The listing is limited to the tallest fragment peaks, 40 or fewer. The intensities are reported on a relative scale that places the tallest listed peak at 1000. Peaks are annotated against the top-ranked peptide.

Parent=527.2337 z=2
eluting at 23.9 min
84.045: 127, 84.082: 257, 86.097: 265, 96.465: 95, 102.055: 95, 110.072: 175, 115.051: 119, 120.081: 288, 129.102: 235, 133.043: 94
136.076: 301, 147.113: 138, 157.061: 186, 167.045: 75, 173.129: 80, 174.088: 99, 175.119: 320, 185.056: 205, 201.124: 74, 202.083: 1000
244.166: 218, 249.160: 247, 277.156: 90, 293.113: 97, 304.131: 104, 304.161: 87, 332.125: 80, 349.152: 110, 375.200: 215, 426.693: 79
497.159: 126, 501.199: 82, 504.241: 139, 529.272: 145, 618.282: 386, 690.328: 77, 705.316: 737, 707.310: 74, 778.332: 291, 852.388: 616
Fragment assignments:
y1: 175.12
y2: 304.16
y3: 375.20
y4: 504.24
y5: 618.28
y6: 705.32
y7: 852.39
y7++: 426.69
b2: 202.08
b3: 349.15
b2-NH3: 185.06
b3-NH3: 332.13
a2: 174.09
Imm-E-H2O: 84.05
Imm-E: 102.06
Imm-F: 120.08
Ranking:
1) SNFSNEAER (almost certain)
Intensity explained: 56%
Backbone bonds with an ion: 7 of 8
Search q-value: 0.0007
Residues the ladder does not order: S1-N2

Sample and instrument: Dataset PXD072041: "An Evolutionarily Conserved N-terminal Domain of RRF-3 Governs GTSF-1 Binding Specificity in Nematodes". The study covers Caenorhabditis briggsae and Pristionchus pacificus. The sample: material: whole animals (gravid adults); genotype: wild type; treatment: IgG control (rabbit IgG); time: adult; extract: immunoprecipitation. Proteolysis: trypsin. Fragmentation: HCD; instrument: Q Exactive Plus.